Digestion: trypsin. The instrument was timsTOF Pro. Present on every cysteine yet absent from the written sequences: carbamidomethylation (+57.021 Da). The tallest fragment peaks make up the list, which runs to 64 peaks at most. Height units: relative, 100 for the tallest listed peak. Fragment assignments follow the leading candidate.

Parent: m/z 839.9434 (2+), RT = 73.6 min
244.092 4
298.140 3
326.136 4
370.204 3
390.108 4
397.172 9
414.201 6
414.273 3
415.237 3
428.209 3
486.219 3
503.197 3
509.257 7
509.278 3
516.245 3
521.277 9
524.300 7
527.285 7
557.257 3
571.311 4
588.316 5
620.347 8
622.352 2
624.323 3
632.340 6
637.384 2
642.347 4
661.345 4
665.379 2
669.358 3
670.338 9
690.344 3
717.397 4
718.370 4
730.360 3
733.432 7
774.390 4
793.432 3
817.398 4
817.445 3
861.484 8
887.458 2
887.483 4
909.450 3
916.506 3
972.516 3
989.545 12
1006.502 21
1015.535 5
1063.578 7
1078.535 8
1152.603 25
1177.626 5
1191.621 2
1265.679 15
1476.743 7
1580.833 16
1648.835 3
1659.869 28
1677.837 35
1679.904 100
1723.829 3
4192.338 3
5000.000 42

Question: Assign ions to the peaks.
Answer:
- b2, 244.09
- b3-17, 326.14
- b4-17, 397.17
- b4, 414.20
- b5-18, 509.28
- y4, 521.28
- b5, 527.29
- y5, 620.35
- b6, 690.34
- y6, 733.43
- y7, 861.48
- y8-17, 972.52
- y8, 989.55
- y9, 1152.60
- y10, 1265.68

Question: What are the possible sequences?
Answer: QDVAIYQQIVTCLK (prob. 0.99)

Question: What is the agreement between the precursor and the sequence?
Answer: Theory gives m/z 839.9453; the error is then -2.2 ppm.

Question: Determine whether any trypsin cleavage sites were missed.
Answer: No, none.